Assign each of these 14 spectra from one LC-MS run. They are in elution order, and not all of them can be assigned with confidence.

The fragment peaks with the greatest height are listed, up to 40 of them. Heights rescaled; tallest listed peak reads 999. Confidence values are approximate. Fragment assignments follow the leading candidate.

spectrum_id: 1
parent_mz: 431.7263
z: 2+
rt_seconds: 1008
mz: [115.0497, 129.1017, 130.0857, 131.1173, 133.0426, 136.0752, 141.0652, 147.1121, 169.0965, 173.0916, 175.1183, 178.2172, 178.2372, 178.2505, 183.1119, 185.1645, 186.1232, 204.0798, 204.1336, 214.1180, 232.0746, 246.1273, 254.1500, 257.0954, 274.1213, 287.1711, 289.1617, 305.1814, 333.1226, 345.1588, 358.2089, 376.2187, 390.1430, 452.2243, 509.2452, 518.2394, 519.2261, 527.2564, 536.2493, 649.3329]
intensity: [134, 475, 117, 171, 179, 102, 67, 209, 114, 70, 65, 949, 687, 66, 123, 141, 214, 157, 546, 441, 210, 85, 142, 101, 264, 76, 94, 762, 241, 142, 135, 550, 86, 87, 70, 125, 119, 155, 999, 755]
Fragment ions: y1 at 147.1121, y4 at 376.2187, y5 at 536.2493, y6 at 649.3329, b2 at 214.1180, y1-H2O at 129.1017, y1-NH3 at 130.0857, y4-H2O at 358.2089, y5-H2O at 518.2394, y5-NH3 at 519.2261, a2 at 186.1232, int(C(cam)TGA) at 390.1430, imm. C(cam) at 133.0426
Top candidate: NVLC(cam)TGAK
Confidence in the match: very likely, 85%
Competing matches: none of these, long shot, 15%
Likely co-fragmented peptide: RPESGLGSGYGGR/3 at m/z 431.55, with y1 at 175.1183, y3 at 289.1617, y4 at 452.2243, y5 at 509.2452, b5 at 527.2564

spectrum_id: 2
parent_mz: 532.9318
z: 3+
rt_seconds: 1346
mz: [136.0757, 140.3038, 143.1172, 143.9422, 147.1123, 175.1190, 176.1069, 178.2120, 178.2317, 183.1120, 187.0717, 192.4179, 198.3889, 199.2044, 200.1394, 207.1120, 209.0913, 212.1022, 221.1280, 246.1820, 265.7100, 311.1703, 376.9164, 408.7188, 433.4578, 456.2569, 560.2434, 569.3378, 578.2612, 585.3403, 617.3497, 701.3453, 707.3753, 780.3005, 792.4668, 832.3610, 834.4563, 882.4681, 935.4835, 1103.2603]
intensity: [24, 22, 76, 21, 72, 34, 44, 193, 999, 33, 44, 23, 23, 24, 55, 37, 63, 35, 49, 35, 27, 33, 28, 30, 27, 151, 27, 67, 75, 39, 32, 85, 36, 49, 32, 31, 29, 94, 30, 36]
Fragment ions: y1 at 147.1123, y5 at 578.2612, b4 at 456.2569, b5 at 569.3378, b8 at 882.4681
Top candidate: RIADIPTDHPSC(cam)SK
Confidence in the match: very likely, 85%
Competing matches: none of these, long shot, 15%

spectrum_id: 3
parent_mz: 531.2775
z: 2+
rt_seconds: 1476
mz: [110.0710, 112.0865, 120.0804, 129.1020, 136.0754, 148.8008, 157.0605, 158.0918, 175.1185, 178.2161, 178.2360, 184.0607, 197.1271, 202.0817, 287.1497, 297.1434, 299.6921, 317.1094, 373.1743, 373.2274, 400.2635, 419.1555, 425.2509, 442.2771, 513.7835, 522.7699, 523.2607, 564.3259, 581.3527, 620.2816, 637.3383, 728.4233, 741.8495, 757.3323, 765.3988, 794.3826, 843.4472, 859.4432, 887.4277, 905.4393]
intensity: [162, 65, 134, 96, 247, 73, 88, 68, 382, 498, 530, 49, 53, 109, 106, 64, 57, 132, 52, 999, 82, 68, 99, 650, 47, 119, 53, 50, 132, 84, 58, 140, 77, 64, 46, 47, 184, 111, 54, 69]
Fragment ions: y1 at 175.1185, y4 at 442.2771, y5++ at 299.6921, y6++ at 373.2274, b2 at 202.0817, b3 at 317.1094, b5 at 620.2816, b8 at 887.4277, y1-NH3 at 158.0918, y4-NH3 at 425.2509, y5-NH3 at 581.3527, y6-NH3 at 728.4233, y7-NH3 at 843.4472, b7-NH3 at 757.3323, a8 at 859.4432, precursor-NH3++ at 522.7699, imm. R-NH3 at 112.0865, imm. F at 120.0804
Top candidate: SNDFRPGLR
Confidence in the match: very likely, 90%

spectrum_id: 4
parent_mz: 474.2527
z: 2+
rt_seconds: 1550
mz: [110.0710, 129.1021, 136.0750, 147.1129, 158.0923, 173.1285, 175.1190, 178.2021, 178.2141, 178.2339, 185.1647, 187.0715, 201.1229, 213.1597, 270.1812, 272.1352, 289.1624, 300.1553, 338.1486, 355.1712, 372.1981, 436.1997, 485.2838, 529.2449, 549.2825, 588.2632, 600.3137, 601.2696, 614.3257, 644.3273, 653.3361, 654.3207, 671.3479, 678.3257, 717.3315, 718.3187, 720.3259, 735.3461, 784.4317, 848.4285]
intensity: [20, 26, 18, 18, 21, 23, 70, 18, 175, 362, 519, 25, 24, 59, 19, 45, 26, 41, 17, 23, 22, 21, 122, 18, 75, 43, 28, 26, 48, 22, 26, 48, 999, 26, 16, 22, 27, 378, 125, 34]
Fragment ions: -
Top candidate: no peptide assigned

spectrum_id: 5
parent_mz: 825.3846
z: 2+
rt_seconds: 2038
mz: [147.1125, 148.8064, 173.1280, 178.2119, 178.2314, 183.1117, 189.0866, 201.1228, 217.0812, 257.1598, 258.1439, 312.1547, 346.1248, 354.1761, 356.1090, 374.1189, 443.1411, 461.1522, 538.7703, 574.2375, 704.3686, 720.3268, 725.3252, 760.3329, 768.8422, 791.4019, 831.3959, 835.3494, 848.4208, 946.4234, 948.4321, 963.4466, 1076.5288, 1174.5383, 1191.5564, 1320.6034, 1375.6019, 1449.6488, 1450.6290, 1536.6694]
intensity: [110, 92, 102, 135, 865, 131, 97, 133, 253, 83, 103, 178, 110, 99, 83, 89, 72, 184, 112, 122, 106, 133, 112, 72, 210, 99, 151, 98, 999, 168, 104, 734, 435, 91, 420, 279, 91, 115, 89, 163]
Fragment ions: -
Top candidate: unassigned

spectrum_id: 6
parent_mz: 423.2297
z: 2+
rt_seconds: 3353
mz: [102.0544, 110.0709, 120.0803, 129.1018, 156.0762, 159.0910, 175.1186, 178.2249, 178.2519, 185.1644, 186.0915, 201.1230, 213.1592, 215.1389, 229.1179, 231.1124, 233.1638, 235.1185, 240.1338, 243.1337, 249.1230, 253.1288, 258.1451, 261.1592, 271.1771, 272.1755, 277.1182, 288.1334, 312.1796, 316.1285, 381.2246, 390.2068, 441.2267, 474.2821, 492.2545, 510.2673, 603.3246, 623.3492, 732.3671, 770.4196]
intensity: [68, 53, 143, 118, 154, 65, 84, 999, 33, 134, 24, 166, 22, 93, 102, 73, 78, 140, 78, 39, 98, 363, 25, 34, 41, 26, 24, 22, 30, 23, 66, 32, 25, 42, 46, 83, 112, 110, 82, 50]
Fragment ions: y1 at 175.1186, y5 at 603.3246, y6 at 732.3671, b2 at 243.1337, a2 at 215.1389, imm. E at 102.0544, imm. F at 120.0803
Top candidate: LEFSPPR
Confidence in the match: likely, 80%
Competing matches: none of these, long shot, 20%

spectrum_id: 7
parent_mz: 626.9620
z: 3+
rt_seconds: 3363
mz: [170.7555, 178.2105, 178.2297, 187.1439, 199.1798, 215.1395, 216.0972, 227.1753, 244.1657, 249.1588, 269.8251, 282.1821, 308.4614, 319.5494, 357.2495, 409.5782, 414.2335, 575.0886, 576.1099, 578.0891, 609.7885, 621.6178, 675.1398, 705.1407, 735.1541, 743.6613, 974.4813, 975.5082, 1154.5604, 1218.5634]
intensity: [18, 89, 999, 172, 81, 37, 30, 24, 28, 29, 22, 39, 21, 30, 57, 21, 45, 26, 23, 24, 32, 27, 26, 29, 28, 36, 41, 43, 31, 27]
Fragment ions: y3 at 357.2495, y8 at 974.4813, y10 at 1218.5634, y10++ at 609.7885, b2 at 215.1395, a2 at 187.1439
Top candidate: TLSQGSSPM(ox)SMDFHPIK
Confidence in the match: likely, 65%
Competing matches: TLSQGSSPMSM(ox)DFHPIK, long shot, 5%; none of these, long shot, 30%
Positional isomers that this scan does not fully resolve.

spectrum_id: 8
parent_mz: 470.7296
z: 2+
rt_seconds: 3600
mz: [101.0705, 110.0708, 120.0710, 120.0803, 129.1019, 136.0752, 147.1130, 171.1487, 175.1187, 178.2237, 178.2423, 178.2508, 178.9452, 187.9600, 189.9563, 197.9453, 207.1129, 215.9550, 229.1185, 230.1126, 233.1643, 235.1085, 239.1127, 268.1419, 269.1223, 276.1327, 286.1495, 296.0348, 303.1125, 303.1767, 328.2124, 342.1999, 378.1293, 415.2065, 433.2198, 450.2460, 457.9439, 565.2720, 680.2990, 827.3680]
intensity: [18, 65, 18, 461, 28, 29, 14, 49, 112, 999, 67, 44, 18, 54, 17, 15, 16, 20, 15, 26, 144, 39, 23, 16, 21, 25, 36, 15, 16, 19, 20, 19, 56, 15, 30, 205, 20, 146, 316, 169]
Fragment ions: y1 at 175.1187, y2 at 303.1767, y3 at 450.2460, y4 at 565.2720, y5 at 680.2990, y6 at 827.3680, y2-NH3 at 286.1495, y3-NH3 at 433.2198, a2 at 233.1643, int(FQ) at 276.1327, int(FDD) at 378.1293, imm. Q at 101.0705, imm. F at 120.0803
Top candidate: LFDDFQR
Confidence in the match: near certain, 99%

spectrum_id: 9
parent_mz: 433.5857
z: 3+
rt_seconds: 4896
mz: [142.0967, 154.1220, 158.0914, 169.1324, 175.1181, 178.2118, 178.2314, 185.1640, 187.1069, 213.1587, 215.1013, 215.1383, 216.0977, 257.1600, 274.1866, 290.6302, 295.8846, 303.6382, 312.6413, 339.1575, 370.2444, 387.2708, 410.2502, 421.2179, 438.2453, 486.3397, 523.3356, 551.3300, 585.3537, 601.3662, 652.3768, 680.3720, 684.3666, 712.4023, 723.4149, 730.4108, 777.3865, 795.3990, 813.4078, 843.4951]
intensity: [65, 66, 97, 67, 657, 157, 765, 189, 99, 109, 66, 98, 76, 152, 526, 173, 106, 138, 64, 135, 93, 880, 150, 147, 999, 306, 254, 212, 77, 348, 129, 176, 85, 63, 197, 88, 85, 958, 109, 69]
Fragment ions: y1 at 175.1181, y2 at 274.1866, y3 at 387.2708, y4 at 486.3397, y5 at 601.3662, y6 at 730.4108, y7 at 843.4951, y10++ at 585.3537, b7 at 813.4078, y1-NH3 at 158.0914, y2-NH3 at 257.1600, y3-NH3 at 370.2444, y6-H2O at 712.4023, b4-H2O at 438.2453, b5-H2O at 551.3300, b6-H2O at 680.3720, b7-H2O at 795.3990, int(VL-CO) at 185.1640, int(DV-CO) at 187.1069, int(VL) at 213.1587, int(DV) at 215.1013
Top candidate: EGLRIEDVLVR
Confidence in the match: near certain, 99%

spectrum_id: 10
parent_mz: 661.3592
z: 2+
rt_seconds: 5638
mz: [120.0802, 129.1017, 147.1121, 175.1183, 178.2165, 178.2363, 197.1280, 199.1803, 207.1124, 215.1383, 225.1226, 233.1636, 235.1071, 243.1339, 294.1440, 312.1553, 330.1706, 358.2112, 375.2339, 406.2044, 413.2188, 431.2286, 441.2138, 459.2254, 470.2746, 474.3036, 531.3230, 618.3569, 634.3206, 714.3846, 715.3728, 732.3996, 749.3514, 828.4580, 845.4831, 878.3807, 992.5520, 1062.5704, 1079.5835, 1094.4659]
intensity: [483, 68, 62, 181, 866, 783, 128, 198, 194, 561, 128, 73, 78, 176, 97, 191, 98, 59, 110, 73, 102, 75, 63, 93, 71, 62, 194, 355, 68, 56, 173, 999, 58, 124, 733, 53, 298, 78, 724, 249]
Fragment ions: -
Top candidate: unassigned

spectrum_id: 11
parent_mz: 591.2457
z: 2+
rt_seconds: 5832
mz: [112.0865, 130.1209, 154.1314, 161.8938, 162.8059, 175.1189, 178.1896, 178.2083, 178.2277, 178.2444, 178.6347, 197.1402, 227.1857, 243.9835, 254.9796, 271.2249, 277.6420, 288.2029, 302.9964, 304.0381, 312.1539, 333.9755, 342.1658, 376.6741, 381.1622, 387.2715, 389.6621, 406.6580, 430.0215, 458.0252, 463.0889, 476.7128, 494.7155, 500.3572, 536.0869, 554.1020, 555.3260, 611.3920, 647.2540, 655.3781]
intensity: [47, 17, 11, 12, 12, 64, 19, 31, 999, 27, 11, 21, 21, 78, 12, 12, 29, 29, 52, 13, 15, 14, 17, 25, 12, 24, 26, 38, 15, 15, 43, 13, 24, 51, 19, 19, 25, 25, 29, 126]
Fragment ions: -
Top candidate: not identified

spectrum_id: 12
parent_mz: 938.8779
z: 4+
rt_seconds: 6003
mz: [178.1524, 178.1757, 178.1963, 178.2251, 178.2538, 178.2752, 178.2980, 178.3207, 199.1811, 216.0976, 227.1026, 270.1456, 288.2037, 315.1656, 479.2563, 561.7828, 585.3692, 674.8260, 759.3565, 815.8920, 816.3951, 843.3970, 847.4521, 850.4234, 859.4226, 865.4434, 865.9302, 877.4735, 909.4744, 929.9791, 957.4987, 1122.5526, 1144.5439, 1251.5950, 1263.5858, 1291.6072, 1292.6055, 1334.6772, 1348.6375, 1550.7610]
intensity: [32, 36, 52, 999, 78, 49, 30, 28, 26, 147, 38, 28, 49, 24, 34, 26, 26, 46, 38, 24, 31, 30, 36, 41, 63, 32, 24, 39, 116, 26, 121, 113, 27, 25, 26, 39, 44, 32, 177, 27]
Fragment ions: -
Top candidate: no confident match

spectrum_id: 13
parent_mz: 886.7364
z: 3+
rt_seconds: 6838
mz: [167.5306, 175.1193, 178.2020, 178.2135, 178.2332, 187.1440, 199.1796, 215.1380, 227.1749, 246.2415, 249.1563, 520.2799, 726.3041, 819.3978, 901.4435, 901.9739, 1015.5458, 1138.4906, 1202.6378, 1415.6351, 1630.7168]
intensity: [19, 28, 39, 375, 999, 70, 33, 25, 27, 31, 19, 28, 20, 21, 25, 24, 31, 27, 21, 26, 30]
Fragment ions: y1 at 175.1193, y4 at 520.2799, y11 at 1415.6351, y13 at 1630.7168, b2 at 215.1380, a2 at 187.1440
Top candidate: TLDDFVEAHNTC(cam)VNDLMYFPTR
Confidence in the match: toss-up, 60%
Competing matches: none of these, toss-up, 40%

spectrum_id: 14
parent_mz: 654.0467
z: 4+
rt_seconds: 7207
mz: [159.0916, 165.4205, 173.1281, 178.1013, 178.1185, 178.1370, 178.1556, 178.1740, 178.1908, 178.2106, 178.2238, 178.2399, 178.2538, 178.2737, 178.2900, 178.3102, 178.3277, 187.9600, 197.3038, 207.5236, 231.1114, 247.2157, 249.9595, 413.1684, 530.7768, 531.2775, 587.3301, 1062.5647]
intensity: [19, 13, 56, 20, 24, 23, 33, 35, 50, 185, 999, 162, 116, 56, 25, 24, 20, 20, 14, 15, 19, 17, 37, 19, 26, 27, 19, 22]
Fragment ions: -
Top candidate: none found

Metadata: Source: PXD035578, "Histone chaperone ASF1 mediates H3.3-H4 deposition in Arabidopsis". Sample origin: Arabidopsis thaliana. Co-immunoprecipitation of epitope-tagged ASF1 from young inflorescences; urea digestion with Lys-C and trypsin; C18 desalting; 140 min nano-LC gradient on an in-house ReproSil C18 column; Orbitrap Fusion/Lumos MS/MS. Experimental condition: strain: Col-0; method: IP-MS, 140 min gradient, Orbitrap. The sample was digested using trypsin. The fragmentation method was HCD.